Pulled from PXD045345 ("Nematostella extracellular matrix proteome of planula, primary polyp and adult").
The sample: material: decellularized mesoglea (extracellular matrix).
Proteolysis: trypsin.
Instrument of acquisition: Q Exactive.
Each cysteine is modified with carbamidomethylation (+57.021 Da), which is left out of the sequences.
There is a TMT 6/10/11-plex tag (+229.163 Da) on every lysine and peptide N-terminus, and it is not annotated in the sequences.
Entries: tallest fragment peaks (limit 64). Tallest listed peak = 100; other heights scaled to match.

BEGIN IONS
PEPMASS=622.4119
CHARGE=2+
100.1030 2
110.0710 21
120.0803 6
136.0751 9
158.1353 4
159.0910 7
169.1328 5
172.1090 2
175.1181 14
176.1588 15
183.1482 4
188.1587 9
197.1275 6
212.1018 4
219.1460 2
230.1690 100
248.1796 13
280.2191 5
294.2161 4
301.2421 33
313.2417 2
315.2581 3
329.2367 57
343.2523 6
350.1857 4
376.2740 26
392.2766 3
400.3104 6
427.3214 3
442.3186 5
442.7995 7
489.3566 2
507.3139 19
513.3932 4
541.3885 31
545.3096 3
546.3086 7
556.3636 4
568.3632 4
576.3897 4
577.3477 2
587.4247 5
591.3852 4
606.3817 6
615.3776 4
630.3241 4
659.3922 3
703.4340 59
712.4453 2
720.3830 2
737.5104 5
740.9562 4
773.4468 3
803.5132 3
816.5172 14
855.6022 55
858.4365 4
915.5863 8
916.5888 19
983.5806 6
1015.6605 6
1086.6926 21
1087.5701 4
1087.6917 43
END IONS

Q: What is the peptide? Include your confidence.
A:
#1 VVLPVMK, almost certain

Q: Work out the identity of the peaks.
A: intact tag = 230.1690, a1 = 301.2421, b1 = 329.2367, y1 = 376.2740, a2 = 400.3104, y2 = 507.3139, a3 = 513.3932, b3 = 541.3885, y3 = 606.3817, y4 = 703.4340, b5 = 737.5104, y5 = 816.5172, y6 = 915.5863

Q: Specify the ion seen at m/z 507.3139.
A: At m/z 507.3139: y2, corresponding to the last 2 residues (MK), charge 1+.

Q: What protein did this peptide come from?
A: Uncharacterized protein (NEMVEDRAFT_v1g97735, A7RYH0), residues 126 to 132.

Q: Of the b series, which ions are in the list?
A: b1, b3 and b5.